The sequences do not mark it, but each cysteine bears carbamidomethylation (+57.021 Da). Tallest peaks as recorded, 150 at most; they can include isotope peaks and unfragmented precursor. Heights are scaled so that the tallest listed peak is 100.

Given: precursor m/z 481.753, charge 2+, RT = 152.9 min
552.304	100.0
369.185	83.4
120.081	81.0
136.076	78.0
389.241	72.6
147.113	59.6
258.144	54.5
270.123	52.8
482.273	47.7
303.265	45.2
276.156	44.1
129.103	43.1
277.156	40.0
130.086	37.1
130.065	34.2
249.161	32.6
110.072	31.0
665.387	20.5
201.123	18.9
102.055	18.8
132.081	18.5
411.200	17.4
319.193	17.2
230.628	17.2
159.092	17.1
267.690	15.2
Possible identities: {"(-17.03)-QWLYLEK": "very strong"}
Chemical formula: C48H67N9O12
Monoisotopic mass: 961.4909 Da
Share of listed intensity explained: 63%
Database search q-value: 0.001
Source protein: Heat shock 70 kDa protein 12A (HSPA12A, O43301)
Taxon: Homo sapiens
Order taken from the database: Q1-W2
Explained peaks: y4 at 552.304 | Y immonium at 136.076 | y3 at 389.241 | y1 at 147.113 | y2-H2O at 258.144 | a2 at 270.123 | y2 at 276.156 | y1-H2O at 129.103 | int(LY) at 277.156 | y1-NH3 at 130.086 | int(LY-CO) at 249.161 | y5 at 665.387 | E immonium at 102.055 | b3 at 411.200 | W immonium at 159.092

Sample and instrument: In terms of species, the sample is from Homo sapiens. The sample: material: brain tissue; clinical group: control. Digestion of the proteins employed trypsin. Instrument: Q Exactive HF (fragmentation by HCD).